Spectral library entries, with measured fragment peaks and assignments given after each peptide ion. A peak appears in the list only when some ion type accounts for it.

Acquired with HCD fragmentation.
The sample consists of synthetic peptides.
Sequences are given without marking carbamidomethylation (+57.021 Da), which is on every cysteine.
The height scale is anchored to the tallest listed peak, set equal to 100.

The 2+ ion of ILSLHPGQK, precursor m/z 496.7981
129.102	1	y1-H2O
147.113	3	y1
199.181	49	a2
227.175	38	b2
296.197	3	b3-H2O
314.207	8	b3
332.192	1	y3
374.710	3	y7-H2O 2+
383.714	31	y7 2+
409.281	3	b4-H2O
429.246	29	y4
440.256	31	y8 2+
451.267	1	internal-LSLH
536.357	4	a5
564.350	14	b5
566.305	15	y5
679.388	8	y6
748.414	3	y7-H2O
766.421	100	y7
846.486	4	b8
879.505	13	y8
ID confidence: very strong, 99%